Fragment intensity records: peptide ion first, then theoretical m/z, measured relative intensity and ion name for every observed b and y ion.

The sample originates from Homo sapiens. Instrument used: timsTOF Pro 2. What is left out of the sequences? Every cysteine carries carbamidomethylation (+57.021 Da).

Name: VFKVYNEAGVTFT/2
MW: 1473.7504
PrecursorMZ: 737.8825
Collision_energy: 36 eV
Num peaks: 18
247.144 221 b2
267.134 547 y2
368.182 778 y3
375.239 242 b3
467.250 694 y4
474.307 673 b4
524.271 105 y5
595.309 515 y6
637.371 431 b5
724.351 526 y7
751.414 999 b6
838.394 105 y8
880.456 231 b7
951.493 105 b8
1008.515 315 b9
1107.583 547 b10
1208.631 210 b11
1228.621 105 y11

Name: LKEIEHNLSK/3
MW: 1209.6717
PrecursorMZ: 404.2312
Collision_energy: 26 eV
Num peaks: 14
347.229 354 y3
371.229 951 b3
375.711 967 b6++
432.732 902 b7++
461.272 709 y4
484.313 628 b4
485.254 725 y8++
549.301 999 y9++
598.331 758 y5
613.356 177 b5
727.373 177 y6
840.457 774 y7
864.457 919 b7
969.500 516 y8

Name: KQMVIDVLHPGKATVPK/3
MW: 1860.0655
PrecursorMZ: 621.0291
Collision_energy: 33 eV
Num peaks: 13
244.166 240 y2
399.248 490 y8++
444.282 250 y4
467.777 500 y9++
487.270 649 b4
673.884 430 b12++
687.909 999 y13++
715.381 100 b6
797.488 659 y8
814.449 100 b7
866.993 350 y16++
927.533 100 b8
1047.631 290 y10

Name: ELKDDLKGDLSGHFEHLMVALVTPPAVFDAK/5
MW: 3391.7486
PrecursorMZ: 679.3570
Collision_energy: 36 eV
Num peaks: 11
218.150 999 y2
243.134 203 b2
333.177 271 y3
480.245 406 y4
579.314 610 y5
579.332 643 y11++
601.283 796 b5
650.351 220 y6
747.404 830 y7
844.456 914 y8
1033.504 779 b18++

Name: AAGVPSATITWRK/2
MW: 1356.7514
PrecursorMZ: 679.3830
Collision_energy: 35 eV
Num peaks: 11
200.103 251 b3
299.171 227 b4
483.256 126 b6
489.293 371 y3
590.341 233 y4
703.425 257 y5
804.473 185 y6
875.510 275 y7
962.542 72 y8
1059.595 999 y9
1215.684 138 y11

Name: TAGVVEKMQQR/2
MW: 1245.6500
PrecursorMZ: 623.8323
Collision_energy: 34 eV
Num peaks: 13
230.114 999 b3
303.178 309 y2
329.182 333 b4
428.250 975 b5
431.236 345 y3
557.293 309 b6
562.277 701 y4
685.388 143 b7
690.372 714 y5
819.414 559 y6
918.483 500 y7
1017.551 690 y8
1074.572 119 y9

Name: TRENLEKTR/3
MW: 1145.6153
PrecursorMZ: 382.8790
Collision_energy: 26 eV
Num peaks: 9
276.167 674 y2
387.199 859 b3
404.262 383 y3
501.242 999 b4
523.291 604 y8++
533.304 488 y4
614.326 709 b5
760.431 116 y6
871.463 395 b7